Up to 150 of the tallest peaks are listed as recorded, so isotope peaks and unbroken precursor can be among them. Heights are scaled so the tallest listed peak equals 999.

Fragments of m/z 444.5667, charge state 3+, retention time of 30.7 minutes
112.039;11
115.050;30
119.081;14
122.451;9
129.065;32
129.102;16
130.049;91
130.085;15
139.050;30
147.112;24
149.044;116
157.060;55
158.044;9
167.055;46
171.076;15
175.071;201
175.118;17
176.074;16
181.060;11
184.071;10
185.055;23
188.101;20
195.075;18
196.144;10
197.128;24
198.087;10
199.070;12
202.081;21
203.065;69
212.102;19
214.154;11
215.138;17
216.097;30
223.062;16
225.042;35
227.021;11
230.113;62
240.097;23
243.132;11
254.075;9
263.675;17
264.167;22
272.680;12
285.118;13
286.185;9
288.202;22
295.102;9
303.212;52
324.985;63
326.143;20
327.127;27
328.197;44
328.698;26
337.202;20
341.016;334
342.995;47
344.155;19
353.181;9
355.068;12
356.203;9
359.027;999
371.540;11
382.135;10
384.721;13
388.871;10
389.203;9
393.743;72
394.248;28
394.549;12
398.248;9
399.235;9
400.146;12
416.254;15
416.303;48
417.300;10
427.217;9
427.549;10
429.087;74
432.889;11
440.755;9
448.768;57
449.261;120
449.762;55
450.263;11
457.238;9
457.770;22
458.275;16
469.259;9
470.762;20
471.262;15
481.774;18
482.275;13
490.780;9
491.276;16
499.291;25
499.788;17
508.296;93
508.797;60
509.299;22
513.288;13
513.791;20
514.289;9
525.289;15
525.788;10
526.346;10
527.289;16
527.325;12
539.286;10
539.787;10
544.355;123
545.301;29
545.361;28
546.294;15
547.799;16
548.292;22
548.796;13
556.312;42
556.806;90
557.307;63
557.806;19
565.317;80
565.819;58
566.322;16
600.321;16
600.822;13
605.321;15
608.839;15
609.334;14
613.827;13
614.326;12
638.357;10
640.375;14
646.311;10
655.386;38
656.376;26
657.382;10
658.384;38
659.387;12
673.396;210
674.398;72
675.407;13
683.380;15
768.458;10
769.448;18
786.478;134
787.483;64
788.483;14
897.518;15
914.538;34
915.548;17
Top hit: DSNTQIEQLRK
Confidence in the match: confident, 99%
Modifications: none | Molecular formula: C54H94N18O21 | Matched intensity: 44% | Residues whose order the peaks leave open: Q8-L9
Assignments: 129.102 y1-H2O, 130.085 y1-NH3, 147.112 y1, 175.071 a2, 176.074 a2 isotope, 185.055 b2-H2O, 203.065 b2, 264.167 y4-NH3^2, 272.680 y4^2, 286.185 y2-NH3, 303.212 y2, 326.143 int(NTQ-H2O), 328.197 y5-H2O^2, 328.698 y5-H2O^2 isotope, 337.202 y5^2, 344.155 int(NTQ), 393.743 y6^2, 394.248 y6^2 isotope, 398.248 int(QLR), 400.146 b4-H2O, 448.768 y7-H2O^2, 449.261 y7-NH3^2, 449.762 y7-NH3^2 isotope, 450.263 y7-NH3^2 2nd isotope, 457.238 int(NTQI), 457.770 y7^2, 458.275 y7^2 isotope, 499.291 y8-H2O^2, 499.788 y8-H2O^2 isotope, 508.296 y8^2, 508.797 y8^2 isotope, 509.299 y8^2 2nd isotope, 526.346 y4-H2O, 527.289 int(EQLR), 527.325 y4-NH3, 544.355 y4, 545.361 y4 isotope, 556.312 y9-H2O^2, 556.806 y9-NH3^2, 557.307 y9-NH3^2 isotope, 557.806 y9-NH3^2 2nd isotope, 565.317 y9^2, 565.819 y9^2 isotope, 566.322 y9^2 2nd isotope, 600.321 y10-NH3^2, 600.822 y10-NH3^2 isotope, 608.839 y10^2, 655.386 y5-H2O, 656.376 y5-NH3, 657.382 y5-NH3 isotope, 673.396 y5, 674.398 y5 isotope, 675.407 y5 2nd isotope, 769.448 y6-NH3, 786.478 y6, 787.483 y6 isotope, 788.483 y6 2nd isotope, 897.518 y7-NH3, 914.538 y7, 915.548 y7 isotope

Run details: In terms of species, the sample is from Homo sapiens. Proteins were digested with trypsin. Fragmentation technique: HCD.